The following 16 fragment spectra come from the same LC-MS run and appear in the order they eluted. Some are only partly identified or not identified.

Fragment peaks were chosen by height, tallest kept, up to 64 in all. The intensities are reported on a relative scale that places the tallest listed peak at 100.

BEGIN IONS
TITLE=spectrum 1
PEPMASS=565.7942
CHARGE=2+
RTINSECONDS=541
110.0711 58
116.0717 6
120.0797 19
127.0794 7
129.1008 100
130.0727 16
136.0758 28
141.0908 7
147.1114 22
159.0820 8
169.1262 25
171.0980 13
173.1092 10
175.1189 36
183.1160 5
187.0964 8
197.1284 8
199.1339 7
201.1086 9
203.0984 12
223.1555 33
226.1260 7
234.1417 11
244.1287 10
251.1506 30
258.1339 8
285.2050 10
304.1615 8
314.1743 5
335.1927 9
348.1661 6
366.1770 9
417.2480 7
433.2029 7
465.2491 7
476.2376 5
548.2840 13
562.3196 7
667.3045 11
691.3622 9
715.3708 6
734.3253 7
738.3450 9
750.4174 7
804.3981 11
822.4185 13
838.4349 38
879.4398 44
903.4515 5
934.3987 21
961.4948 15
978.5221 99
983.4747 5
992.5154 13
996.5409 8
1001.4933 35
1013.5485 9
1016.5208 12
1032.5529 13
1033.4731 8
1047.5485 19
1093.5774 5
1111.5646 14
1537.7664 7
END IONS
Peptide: KYFENLTSK isolated at M+1
Conf.: probable
Could also be: none in contention
Peak annotations:
147.11: y1
234.14: y2
335.19: y3
562.32: y5
691.36: y6
838.43: y7
1001.49: y8
983.47: b8
129.10: y1-H2O
879.44: b7-NH3
120.08: Imm-F
136.08: Imm-Y

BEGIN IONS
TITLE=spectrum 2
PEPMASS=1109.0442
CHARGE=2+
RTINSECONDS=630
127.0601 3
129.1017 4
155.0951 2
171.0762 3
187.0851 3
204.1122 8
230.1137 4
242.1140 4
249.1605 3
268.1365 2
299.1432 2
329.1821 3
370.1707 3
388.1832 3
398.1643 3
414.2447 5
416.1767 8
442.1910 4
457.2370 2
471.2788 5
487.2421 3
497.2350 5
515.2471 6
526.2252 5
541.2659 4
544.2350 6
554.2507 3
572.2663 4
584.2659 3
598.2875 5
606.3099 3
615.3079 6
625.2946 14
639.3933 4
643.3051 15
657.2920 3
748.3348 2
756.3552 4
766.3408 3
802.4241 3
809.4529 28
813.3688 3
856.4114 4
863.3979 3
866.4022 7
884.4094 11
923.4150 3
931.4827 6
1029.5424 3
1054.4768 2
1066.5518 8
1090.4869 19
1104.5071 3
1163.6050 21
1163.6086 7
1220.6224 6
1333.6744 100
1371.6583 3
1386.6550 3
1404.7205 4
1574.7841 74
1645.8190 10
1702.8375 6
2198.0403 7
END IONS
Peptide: GETGAVGAP(ox)GAP(ox)GPP(ox)GSP(ox)GPAGPIGK
Conf.: possible
Could also be: none in contention
Peak annotations:
809.45: y9
1066.55: y12
1163.61: y13
1220.62: y14
1333.67: y15
1404.72: y16
1574.78: y18
1645.82: y19
1702.84: y20
416.18: b5
515.25: b6
572.27: b7
643.31: b8
756.36: b9
813.37: b10
884.41: b11
1054.48: b13
129.10: y1-H2O
398.16: b5-H2O
497.24: b6-H2O
554.25: b7-H2O
625.29: b8-H2O
866.40: b11-H2O
388.18: a5
615.31: a8
856.41: a11
171.08: int. P(ox)G
230.11: int. TGA
242.11: int. GAP(ox)
329.18: int. TGAV

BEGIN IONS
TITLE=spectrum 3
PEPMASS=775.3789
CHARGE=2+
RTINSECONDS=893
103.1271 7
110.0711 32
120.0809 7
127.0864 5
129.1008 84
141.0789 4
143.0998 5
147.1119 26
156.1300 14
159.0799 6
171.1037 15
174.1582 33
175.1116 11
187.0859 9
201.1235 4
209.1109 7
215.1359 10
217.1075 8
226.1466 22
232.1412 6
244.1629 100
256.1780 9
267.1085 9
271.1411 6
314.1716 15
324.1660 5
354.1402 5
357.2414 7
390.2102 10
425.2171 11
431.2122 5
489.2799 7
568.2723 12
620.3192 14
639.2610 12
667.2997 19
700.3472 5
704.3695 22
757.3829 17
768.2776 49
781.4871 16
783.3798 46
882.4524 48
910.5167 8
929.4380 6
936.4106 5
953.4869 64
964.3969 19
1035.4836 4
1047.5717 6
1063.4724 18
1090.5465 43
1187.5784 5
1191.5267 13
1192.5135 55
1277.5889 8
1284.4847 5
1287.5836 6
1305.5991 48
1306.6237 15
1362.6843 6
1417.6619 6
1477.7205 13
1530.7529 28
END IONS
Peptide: LESEHAVYMVASGR isolated at M+1
Conf.: confident
Could also be: none in contention
Peak annotations:
232.14: y2
390.21: y4
489.28: y5
620.32: y6
783.38: y7
882.45: y8
953.49: y9
1090.55: y10
1306.62: y12
667.30: b6
929.44: b8
1417.66: y13-H2O
354.14: int. SEH
110.07: Imm-H

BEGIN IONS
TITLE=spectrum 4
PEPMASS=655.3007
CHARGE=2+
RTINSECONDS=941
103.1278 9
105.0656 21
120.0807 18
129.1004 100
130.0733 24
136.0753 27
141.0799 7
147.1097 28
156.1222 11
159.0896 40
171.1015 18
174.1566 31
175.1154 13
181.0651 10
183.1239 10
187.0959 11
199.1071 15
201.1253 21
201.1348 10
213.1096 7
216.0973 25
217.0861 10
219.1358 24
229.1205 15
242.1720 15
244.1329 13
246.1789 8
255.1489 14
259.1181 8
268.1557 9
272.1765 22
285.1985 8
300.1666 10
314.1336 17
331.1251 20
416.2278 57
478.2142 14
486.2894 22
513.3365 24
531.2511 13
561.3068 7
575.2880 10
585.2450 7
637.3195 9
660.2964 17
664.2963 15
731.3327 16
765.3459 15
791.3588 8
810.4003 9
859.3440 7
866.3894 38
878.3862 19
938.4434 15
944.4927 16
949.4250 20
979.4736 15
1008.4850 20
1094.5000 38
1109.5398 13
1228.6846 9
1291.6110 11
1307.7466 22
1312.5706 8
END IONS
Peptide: SQDITTWSEDK
Conf.: confident
Could also be: none in contention
Peak annotations:
478.21: y4
664.30: y5
765.35: y6
866.39: y7
979.47: y8
1094.50: y9
216.10: b2
331.13: b3
159.09: Imm-W

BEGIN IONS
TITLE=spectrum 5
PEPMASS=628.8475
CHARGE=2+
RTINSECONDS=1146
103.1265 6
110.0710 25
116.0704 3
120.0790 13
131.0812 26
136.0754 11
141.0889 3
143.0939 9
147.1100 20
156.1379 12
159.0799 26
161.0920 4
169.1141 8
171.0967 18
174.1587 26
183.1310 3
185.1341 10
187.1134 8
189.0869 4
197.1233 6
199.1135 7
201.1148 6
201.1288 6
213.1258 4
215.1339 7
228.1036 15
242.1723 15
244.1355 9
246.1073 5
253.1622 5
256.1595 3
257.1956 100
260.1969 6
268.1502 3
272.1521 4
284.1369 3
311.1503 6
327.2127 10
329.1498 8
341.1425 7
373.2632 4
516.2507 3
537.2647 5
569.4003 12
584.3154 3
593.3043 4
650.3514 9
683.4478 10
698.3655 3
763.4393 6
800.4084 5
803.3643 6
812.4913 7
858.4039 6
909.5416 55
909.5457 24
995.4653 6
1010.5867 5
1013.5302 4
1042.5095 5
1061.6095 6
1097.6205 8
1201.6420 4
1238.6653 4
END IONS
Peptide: SASTPENPVLLK isolated at M+1
Conf.: confident
Could also be: none in contention
Peak annotations:
147.11: y1
260.20: y2
569.40: y5
683.45: y6
812.49: y7
909.54: y8
1010.59: y9
1097.62: y10
246.11: b3
329.15: b4-H2O
131.08: a2
537.26: int. PENPV
650.35: int. PENPVL

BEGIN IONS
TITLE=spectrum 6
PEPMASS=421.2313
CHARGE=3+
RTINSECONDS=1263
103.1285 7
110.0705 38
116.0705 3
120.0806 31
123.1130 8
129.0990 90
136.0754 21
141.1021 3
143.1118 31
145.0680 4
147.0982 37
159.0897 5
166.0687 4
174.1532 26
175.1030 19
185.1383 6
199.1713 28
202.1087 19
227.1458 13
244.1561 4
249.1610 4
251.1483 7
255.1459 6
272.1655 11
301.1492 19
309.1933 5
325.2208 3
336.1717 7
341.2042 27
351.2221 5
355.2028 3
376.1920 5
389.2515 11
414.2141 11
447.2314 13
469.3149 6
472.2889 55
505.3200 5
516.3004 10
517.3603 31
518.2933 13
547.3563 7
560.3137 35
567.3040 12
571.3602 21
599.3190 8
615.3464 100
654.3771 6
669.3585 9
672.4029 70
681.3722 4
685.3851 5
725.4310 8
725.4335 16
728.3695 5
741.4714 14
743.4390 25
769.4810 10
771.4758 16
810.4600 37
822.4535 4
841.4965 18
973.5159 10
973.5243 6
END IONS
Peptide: SSIYHLLANSR isolated at M+1
Conf.: possible
Could also be: none in contention
Peak annotations:
376.19: y3
447.23: y4
560.31: y5
810.46: y7
973.52: y8
110.07: Imm-H
136.08: Imm-Y

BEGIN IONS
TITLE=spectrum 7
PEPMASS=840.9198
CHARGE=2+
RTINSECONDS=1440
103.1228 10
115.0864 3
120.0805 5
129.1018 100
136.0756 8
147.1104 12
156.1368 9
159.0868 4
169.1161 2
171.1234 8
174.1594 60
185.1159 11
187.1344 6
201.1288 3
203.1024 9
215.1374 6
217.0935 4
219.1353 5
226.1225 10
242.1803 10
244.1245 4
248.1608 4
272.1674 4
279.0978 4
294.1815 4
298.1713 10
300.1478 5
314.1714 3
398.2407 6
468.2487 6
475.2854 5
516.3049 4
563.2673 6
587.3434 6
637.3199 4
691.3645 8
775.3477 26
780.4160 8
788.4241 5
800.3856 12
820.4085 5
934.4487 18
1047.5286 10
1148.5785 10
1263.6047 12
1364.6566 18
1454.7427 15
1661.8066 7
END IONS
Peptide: TTITDTLNETDVQTK isolated at M+1
Conf.: confident
Could also be: none in contention
Peak annotations:
147.11: y1
248.16: y2
475.29: y4
691.36: y6
820.41: y7
934.45: y8
1047.53: y9
1148.58: y10
1263.60: y11
1364.66: y12
203.10: b2
129.10: y1-H2O
298.17: b3-H2O

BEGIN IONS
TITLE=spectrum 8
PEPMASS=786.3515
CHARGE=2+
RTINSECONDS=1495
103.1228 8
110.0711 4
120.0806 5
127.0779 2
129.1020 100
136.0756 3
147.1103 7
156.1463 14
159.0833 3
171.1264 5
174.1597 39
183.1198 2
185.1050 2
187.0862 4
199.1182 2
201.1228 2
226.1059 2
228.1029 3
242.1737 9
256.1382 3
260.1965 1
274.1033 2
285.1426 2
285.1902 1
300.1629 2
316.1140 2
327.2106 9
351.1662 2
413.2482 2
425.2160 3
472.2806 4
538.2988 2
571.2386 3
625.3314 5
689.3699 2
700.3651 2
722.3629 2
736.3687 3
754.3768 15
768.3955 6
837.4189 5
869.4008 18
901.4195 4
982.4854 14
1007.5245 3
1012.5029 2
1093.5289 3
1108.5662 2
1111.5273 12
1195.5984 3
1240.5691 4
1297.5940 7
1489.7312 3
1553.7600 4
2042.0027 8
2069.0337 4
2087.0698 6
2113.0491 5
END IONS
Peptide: N(deam)GTGEEIDESLYSR isolated at M+1
Conf.: probable
Could also be: none in contention
Peak annotations:
425.22: y3
538.30: y4
625.33: y5
754.38: y6
869.40: y7
982.49: y8
1111.53: y9
1240.57: y10
1297.59: y11
274.10: b3
736.37: y6-H2O
316.11: int. GEE
136.08: Imm-Y

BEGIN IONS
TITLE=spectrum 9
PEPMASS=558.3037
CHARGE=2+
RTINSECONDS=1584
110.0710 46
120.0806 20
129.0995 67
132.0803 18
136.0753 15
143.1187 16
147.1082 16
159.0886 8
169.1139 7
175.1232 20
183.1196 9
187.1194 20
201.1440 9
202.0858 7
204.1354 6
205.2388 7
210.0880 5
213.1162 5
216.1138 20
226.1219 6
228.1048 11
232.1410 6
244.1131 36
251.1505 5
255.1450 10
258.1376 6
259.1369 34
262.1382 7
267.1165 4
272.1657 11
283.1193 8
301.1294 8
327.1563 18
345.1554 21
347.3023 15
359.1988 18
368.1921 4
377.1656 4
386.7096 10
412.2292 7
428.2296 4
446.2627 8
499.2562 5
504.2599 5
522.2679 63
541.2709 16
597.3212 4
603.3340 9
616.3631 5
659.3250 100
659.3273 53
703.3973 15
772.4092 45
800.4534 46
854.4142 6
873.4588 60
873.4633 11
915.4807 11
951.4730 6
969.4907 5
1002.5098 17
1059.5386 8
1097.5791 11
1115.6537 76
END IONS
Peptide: ISDPSGILEGK
Conf.: probable
Could also be: none in contention
Peak annotations:
204.14: y2
446.26: y4
616.36: y6
703.40: y7
800.45: y8
915.48: y9
1002.51: y10
969.49: b10
951.47: b10-H2O

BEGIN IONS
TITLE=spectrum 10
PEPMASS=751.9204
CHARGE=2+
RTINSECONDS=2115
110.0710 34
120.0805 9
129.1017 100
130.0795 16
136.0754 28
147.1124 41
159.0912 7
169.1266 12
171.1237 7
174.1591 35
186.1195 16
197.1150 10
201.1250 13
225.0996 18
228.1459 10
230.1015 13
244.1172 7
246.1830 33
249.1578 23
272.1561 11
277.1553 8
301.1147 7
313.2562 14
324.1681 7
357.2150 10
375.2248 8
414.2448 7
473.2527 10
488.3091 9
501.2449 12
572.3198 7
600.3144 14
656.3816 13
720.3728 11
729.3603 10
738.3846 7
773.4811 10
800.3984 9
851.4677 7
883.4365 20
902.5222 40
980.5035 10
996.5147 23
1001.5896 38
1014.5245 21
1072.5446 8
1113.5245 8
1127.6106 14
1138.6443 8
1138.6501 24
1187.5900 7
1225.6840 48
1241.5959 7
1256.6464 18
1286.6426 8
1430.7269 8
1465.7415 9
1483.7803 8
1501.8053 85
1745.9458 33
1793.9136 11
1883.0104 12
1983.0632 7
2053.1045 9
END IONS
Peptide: YLSHVEATILEVK isolated at M+1
Conf.: confident
Could also be: none in contention
Peak annotations:
147.11: y1
246.18: y2
375.22: y3
488.31: y4
773.48: y7
902.52: y8
1001.59: y9
1138.64: y10
1225.68: y11
277.16: b2
501.24: b4
600.31: b5
729.36: b6
800.40: b7
1014.52: b9
1127.61: b10
1256.65: b11
129.10: y1-H2O
357.22: y3-H2O
883.44: b8-H2O
996.51: b9-H2O
249.16: a2
473.25: a4
572.32: a5
201.13: int. LS
225.10: int. SH
324.17: int. SHV
110.07: Imm-H
136.08: Imm-Y

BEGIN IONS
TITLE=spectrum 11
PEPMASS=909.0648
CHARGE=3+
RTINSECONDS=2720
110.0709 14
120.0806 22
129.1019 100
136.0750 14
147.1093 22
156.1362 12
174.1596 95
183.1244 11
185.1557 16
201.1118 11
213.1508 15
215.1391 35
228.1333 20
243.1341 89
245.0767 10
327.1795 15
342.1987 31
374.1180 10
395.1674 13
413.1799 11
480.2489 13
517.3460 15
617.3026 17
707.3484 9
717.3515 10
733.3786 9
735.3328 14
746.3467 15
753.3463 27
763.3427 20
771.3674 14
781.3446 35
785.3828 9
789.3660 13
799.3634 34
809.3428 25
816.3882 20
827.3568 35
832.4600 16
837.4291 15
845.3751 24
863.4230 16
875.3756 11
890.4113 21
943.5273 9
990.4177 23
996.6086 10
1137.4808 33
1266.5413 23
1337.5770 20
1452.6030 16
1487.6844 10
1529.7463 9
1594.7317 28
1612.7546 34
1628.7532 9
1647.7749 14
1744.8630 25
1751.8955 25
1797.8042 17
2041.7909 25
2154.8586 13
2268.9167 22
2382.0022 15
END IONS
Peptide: LEVLNIDEESEDAEFDEEHGFEK isolated at M+2
Conf.: likely
Could also be: LEVLN(deam)IDEESEDAEFDEEHGFEK isolated at M+1 (unlikely)
The extra dalton could be deamidation or an isotope peak.
Peak annotations for the leading candidate:
480.25: y4
617.30: y5
746.35: y6
875.38: y7
990.42: y8
1137.48: y9
1266.54: y10
1337.58: y11
1452.60: y12
2041.79: y17
2154.86: y18
2268.92: y19
2382.00: y20
243.13: b2
342.20: b3
129.10: y1-H2O
215.14: a2
374.12: int. DEE
110.07: Imm-H
120.08: Imm-F

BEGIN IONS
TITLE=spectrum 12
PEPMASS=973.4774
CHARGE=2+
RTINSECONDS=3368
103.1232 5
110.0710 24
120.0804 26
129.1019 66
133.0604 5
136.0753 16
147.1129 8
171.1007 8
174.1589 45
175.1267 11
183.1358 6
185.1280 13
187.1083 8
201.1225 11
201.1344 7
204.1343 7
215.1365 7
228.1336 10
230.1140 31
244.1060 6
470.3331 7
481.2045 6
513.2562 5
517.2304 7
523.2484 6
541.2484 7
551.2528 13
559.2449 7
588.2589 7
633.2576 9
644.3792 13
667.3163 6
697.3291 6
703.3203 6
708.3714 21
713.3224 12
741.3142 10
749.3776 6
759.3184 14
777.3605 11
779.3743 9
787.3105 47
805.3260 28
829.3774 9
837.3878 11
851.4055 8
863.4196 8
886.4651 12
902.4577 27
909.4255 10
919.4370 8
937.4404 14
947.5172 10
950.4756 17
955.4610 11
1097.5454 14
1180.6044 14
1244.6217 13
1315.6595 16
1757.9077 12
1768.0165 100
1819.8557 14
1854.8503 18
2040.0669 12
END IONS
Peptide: ISTEGAAAFFGGQPM(ox)FLGK isolated at M+1
Conf.: likely
Could also be: ISTEGAAAFFGGQP(ox)MFLGK isolated at M+1 (unlikely)
The fragments leave the site open.
Peak annotations for the leading candidate:
147.11: y1
204.13: y2
708.37: y6
950.48: y9
1097.55: y10
1244.62: y11
1315.66: y12
201.12: b2
129.10: y1-H2O
187.11: y2-NH3
644.38: y6-CH4SO
749.38: y15-NH3++
120.08: Imm-F

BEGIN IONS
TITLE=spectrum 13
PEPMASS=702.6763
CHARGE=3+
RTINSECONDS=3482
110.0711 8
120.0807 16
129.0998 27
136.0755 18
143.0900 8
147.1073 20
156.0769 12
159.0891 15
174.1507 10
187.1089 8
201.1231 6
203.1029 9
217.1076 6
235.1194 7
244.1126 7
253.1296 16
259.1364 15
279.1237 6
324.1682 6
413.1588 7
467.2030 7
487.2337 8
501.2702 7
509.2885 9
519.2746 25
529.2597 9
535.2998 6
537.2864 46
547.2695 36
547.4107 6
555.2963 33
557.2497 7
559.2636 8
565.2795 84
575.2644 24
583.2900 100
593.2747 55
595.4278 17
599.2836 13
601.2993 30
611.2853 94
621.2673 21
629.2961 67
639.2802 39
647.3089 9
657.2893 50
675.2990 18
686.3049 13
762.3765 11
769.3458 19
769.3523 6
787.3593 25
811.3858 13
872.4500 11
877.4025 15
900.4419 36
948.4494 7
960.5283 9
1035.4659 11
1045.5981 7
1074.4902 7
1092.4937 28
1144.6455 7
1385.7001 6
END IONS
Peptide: GRDDLETLLGSADSNDWIK isolated at M+1
Conf.: probable
Could also be: none in contention
Peak annotations:
762.38: y6
877.40: y7
948.45: y8
1035.47: y9
1092.49: y10
686.30: b6
787.36: b7
900.44: b8
1074.49: y10-H2O
156.08: b3-H2O++
769.35: b7-H2O
872.45: a8
159.09: Imm-W

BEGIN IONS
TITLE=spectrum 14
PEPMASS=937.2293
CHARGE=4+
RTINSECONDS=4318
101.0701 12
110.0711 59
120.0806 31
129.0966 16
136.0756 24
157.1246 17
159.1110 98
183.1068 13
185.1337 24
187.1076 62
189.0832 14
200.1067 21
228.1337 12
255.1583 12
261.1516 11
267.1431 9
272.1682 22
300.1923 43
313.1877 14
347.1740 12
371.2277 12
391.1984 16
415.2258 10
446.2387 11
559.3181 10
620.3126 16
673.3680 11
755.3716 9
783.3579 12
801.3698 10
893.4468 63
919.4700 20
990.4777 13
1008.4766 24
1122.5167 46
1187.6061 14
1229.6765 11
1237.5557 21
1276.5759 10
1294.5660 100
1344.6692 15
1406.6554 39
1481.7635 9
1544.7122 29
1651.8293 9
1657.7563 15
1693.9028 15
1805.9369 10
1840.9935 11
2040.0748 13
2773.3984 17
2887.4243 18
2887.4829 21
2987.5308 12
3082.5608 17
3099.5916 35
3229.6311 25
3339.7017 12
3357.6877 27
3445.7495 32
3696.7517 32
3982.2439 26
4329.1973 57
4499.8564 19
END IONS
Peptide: SVLAQFLVDAGIRPVSIASYNHLGN(deam)NDGYNLSSPR
Conf.: probable
Could also be: none in contention
Peak annotations:
272.17: y2
446.24: y4
559.32: y5
673.37: y6
893.45: y8
1008.48: y9
1122.52: y10
1237.56: y11
1294.57: y12
1544.71: y14
2773.40: y26
187.11: b2
300.19: b3
371.23: b4
990.48: y9-H2O
1276.58: y12-H2O
3082.56: y29-H2O
3229.63: y30-H2O
3357.69: y31-H2O
159.11: a2
228.13: int. NL
313.19: int. LAQ
347.17: int. AQF
391.20: int. YNL
101.07: Imm-Q
110.07: Imm-H
120.08: Imm-F
136.08: Imm-Y

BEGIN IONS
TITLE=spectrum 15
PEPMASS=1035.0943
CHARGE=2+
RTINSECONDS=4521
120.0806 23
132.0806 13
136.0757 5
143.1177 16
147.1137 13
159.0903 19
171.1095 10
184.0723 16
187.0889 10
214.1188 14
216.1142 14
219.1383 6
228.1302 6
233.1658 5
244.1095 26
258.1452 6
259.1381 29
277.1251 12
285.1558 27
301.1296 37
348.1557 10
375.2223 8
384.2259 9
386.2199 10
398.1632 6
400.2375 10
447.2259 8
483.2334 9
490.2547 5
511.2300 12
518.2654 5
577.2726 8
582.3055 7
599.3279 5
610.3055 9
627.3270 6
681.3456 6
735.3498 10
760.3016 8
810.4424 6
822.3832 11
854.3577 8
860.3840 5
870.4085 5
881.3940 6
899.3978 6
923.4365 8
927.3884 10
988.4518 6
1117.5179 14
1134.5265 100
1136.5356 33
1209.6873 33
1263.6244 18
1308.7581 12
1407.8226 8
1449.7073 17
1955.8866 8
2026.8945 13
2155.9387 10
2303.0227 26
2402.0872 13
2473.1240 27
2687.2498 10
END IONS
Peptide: FIGTEIVVPDVSQLGLPGVK isolated at M+1
Conf.: possible
Could also be: SVQELGIRIPRPLGHGPSR (unlikely)
More than one peptide fits the precursor and some of the fragments.
Peak annotations for the leading candidate:
147.11: y1
1209.69: y12
1308.76: y13
1407.82: y14
233.17: a2
120.08: Imm-F

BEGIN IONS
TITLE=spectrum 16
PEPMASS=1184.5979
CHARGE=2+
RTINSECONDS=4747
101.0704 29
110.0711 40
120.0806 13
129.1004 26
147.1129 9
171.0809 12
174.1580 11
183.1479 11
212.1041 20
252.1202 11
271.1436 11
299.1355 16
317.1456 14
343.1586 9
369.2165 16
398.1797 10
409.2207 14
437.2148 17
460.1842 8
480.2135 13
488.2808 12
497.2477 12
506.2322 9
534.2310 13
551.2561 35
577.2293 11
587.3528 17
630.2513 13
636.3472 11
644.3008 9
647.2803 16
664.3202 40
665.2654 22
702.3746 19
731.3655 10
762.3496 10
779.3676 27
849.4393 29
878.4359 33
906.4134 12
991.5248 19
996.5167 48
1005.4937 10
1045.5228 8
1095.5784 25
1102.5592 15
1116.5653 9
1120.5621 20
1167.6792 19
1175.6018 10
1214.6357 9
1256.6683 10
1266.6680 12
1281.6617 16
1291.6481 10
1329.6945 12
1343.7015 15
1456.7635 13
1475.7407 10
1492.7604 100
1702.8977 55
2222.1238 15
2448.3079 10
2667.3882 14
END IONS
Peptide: STQYNAPLPNWVFFDVNNLK isolated at M+1
Conf.: confident
Could also be: none in contention
Peak annotations:
147.11: y1
488.28: y4
587.35: y5
702.37: y6
849.44: y7
996.52: y8
1095.58: y9
1281.66: y10
1492.76: y12
1702.90: y14
317.15: b3
480.21: b4
762.35: b7
1475.74: y12-NH3
299.14: b3-H2O
577.23: b5-NH3
647.28: b6-H2O
398.18: int. PNW
497.25: int. PNWV
101.07: Imm-Q
120.08: Imm-F

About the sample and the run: The enzyme used for digestion was trypsin.